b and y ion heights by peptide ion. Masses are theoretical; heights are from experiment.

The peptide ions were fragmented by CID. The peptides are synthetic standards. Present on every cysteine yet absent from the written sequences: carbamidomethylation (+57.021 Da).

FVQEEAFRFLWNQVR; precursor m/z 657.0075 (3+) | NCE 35
247.144  6 (b2) | 274.187  1 (y2) | 351.688  3 (y5^2) | 375.203  4 (b3) | 402.246  3 (y3)
408.230  1 (y6^2) | 481.764  1 (y7^2) | 504.245  10 (b4) | 504.251  10 (b8^2) | 516.289  10 (y4)
559.815  6 (y8^2) | 577.785  10 (b9^2) | 633.288  13 (b5) | 633.349  13 (y9^2) | 634.327  27 (b10^2)
668.867  12 (y10^2) | 702.368  30 (y5) | 704.325  3 (b6) | 727.367  8 (b11^2) | 733.389  10 (y11^2)
784.388  2 (b12^2) | 797.910  36 (y12^2) | 815.452  3 (y6) | 848.418  4 (b13^2) | 851.393  2 (b7)
861.939  100 (y13^2) | 897.952  4 (b14^2) | 911.473  4 (y14^2) | 962.521  5 (y7) | 1007.495  2 (b8)
1154.563  3 (b9) | 1267.647  2 (b10) | 1453.726  1 (b11)

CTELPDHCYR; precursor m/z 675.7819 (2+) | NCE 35
262.086  9 (b2) | 338.182  2 (y2) | 391.128  26 (b3) | 424.179  6 (y6^2) | 427.179  1 (b7^2)
480.721  6 (y7^2) | 498.213  7 (y3) | 504.212  13 (b4) | 507.194  1 (b8^2) | 545.243  7 (y8^2)
588.726  8 (b9^2) | 595.767  6 (y9^2) | 601.265  2 (b5) | 635.272  16 (y4) | 716.292  1 (b6)
750.299  4 (y5) | 847.352  100 (y6) | 853.351  4 (b7) | 960.436  17 (y7) | 1013.382  2 (b8)
1089.478  10 (y8) | 1176.445  3 (b9) | 1190.526  1 (y9)

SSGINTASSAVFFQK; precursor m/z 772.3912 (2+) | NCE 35
232.093  2 (b3) | 275.171  7 (y2) | 345.177  12 (b4) | 422.240  32 (y3) | 457.243  2 (y8^2)
459.220  5 (b5) | 492.761  1 (y9^2) | 543.285  9 (y10^2) | 560.267  9 (b6) | 569.308  91 (y4)
600.306  4 (y11^2) | 631.305  13 (b7) | 656.848  3 (y12^2) | 668.377  27 (y5) | 685.359  8 (y13^2)
718.337  6 (b8) | 728.875  3 (y14^2) | 739.414  26 (y6) | 805.369  4 (b9) | 826.446  35 (y7)
876.406  7 (b10) | 913.478  100 (y8) | 975.474  25 (b11) | 984.515  59 (y9) | 1085.563  36 (y10)
1122.543  15 (b12) | 1199.605  66 (y11) | 1269.611  8 (b13) | 1312.690  1 (y12) | 1369.711  3 (y13)
1397.670  9 (b14) | 1456.743  1 (y14)